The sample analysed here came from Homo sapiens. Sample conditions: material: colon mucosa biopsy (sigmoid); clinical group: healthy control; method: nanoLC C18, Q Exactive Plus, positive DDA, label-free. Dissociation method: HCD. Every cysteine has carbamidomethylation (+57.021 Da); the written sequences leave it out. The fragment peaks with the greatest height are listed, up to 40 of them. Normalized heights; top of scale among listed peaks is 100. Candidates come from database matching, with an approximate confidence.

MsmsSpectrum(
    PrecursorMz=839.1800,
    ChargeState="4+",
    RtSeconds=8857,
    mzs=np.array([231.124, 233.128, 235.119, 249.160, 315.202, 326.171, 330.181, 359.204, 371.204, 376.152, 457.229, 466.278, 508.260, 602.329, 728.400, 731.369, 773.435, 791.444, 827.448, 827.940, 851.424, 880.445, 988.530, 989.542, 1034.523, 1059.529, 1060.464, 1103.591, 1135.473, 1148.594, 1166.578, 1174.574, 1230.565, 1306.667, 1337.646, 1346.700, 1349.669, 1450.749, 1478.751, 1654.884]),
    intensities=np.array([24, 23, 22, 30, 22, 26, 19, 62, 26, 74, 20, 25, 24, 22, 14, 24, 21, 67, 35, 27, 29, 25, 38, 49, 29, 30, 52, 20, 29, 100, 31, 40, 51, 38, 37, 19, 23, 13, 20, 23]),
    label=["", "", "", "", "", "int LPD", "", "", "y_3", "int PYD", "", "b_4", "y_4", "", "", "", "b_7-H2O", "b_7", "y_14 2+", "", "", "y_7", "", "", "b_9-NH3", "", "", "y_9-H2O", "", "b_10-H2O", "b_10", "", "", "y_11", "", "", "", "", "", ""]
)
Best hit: KHSLPDLPYDYGALEPHINAQIMQLHHSK with an M+1 precursor
Conf.: very likely, 90%
PTMs: none
Share of listed intensity explained: 42%
Protein match: Superoxide dismutase [Mn], mitochondrial (SOD2, P04179)
Location: 25-53
Neutral mass: 3352.691 Da (M+1 peak)
Stretches of unproven order: K1-L4, P5-L7, P8-D10, Y11-E15, P16-I18, N19-I22, M23-L25, H27-K29